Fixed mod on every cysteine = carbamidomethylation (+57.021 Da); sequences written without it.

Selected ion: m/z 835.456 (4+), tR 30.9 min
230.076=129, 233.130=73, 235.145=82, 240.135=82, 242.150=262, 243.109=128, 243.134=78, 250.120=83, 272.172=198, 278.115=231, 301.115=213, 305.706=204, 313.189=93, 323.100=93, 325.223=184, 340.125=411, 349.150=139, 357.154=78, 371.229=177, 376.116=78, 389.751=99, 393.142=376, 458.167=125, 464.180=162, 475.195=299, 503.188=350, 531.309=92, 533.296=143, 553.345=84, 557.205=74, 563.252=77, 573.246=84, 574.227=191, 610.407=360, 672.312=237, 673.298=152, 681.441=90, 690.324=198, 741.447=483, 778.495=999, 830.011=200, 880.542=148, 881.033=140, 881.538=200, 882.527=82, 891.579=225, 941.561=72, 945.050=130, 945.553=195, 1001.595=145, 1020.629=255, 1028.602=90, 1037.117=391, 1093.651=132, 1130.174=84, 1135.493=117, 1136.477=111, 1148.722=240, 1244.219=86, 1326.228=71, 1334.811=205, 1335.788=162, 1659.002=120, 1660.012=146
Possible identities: {"QNNYAVYNDAIAIETPVKWKELPAPIKPR": 0.99}
Mods: none; Elemental formula: C154H240N40O43; Calculated monoisotopic mass: 3337.7823 Da; Bond coverage: 17 of 28; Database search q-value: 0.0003; Species: Nitrospira moscoviensis; Observed mass: 3337.795 Da; Order not shown by the fragments: Q1-N2, Y4-V6, Y7-A10, P16-K18, P25-K27, P28-R29
Peak labels: int(ND) 230.076, b(2) 243.109, int(IE) 243.134, int(NY-CO) 250.120, y(2) 272.172, int(NY) 278.115, int(NDA) 301.115, y(5)²⁺ 305.706, int(PVK) 325.223, b(3)-NH3 340.125, int(NYA) 349.150, b(3) 357.154, int(KEL) 371.229, y(7)²⁺ 389.751, int(YND) 393.142, int(YNDA) 464.180, b(4)-NH3 503.188, b(5)-H2O 573.246, b(5)-NH3 574.227, y(5) 610.407, b(6)-H2O 672.312, b(6)-NH3 673.298, y(6) 681.441, b(6) 690.324, y(7) 778.495, y(14)²⁺ 830.011, y(15)²⁺ 880.542, y(8) 891.579, y(16)²⁺ 945.050, y(16)²⁺ M+1 945.553, y(17)²⁺ 1001.595, y(9) 1020.629, y(18)-NH3²⁺ 1028.602, y(18)²⁺ 1037.117, y(19)²⁺ 1093.651, b(10)-H2O 1135.493, b(10)-NH3 1136.477, y(10) 1148.722, y(11) 1334.811, y(14) 1659.002, y(14) M+1 1660.012

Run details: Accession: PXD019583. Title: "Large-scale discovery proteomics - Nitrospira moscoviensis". The specimen is from Nitrospira moscoviensis. The sample: strain: M-1; genome: NZ_CP011801.1; material: cells; medium: NOB mineral salts medium with nitrite; setting: membrane bioreactor, steady state; extract: membrane protein fraction (DDM solubilised). Digestion of the proteins employed trypsin. Spectra from Q Exactive.